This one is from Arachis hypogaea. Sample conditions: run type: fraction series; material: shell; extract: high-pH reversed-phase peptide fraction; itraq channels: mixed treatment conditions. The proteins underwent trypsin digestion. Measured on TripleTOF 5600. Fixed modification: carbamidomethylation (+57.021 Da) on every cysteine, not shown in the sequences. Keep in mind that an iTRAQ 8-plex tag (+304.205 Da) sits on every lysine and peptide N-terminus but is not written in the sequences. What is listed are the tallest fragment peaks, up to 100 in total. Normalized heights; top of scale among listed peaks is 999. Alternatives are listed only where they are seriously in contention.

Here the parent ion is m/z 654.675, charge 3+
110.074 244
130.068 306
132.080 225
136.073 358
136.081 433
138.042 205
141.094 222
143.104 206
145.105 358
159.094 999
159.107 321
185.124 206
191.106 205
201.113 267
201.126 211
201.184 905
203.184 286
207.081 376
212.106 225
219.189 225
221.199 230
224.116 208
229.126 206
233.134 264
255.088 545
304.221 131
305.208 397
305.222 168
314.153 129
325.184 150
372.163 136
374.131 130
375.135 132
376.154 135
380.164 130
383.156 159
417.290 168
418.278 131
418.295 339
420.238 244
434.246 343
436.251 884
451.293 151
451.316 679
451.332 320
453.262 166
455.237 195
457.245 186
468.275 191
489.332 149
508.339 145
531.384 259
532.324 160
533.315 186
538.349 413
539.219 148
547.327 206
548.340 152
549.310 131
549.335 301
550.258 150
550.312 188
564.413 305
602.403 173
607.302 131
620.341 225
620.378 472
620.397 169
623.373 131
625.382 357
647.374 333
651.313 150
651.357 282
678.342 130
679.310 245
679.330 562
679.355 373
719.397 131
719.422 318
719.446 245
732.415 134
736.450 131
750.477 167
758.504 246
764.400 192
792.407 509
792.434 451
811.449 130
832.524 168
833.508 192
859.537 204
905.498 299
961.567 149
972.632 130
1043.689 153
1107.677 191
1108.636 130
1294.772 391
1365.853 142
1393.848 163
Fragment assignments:
| m/z | ion |
|---|---|
| 451.316 | y1 +K |
| 538.349 | y2 +S |
| 625.382 | y3 +S |
| 811.449 | y4 +W |
| 436.251 | b1 +M |
| 679.330 | b3 +NE |
| 792.434 | b4 +L |
| 905.498 | b5 +I |
| 455.237 | y5-NH3++ |
| 159.094 | imm(W) |
| 305.208 | whole tag |
Match: MNELIMDWSSK (prob. 0.99)
Modified residues: only the fixed ones; Elemental formula: C72[13C]14H140N20[15N]2O25S2; Theoretical neutral mass: 1961.0212 Da; Intensity explained: 21%; Backbone bonds with an ion: 8 of 10; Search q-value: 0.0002; Residues whose order the peaks leave open: N2-E3, M6-D7